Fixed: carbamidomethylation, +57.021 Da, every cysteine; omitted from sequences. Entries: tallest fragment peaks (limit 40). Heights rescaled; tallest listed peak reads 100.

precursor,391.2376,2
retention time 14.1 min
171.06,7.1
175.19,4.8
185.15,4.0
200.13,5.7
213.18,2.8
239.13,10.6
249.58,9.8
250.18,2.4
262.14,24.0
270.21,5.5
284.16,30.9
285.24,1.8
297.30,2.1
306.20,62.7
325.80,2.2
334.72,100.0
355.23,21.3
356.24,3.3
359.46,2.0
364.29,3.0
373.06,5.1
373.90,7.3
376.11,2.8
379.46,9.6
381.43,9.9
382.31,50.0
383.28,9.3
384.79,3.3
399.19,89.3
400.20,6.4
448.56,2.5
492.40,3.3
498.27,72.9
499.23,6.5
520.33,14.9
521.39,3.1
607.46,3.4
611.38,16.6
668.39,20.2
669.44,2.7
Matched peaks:
171.06,b2
175.19,y1
249.58,y4++
262.14,y2
284.16,b3
306.20,y5++
334.72,y6++
355.23,a4
382.31,precursor-H2O++
399.19,y3
400.20,y3 iso1
498.27,y4
499.23,y4 iso1
520.33,b5
521.39,b5 iso1
607.46,b6
611.38,y5
668.39,y6
669.44,y6 iso1
Likeliest peptide: LGLVHSR 98%
Modified residues: none
Precursor error: +0.0 ppm
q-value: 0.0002
Protein: Glutamate synthase, large subunit (gltB, A0A0H3KEH4)
Protein positions: 216-222
Observed mass: 780.461 Da

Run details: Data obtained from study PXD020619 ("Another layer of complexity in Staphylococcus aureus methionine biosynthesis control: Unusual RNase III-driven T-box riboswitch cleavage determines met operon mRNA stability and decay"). This one is from Staphylococcus aureus subsp. aureus str. Newman. The sample: strain: Newman; material: cells; medium: chemically defined medium without methionine; treatment: methionine addition after methionine deprivation; dose: 10 mM methionine; time: 60 min after methionine addition; method: Orbitrap Elite, label-free. The protein sample was treated with trypsin for digestion. Fragmented using CID. Expect fragment mass errors of up to 0.5 m/z.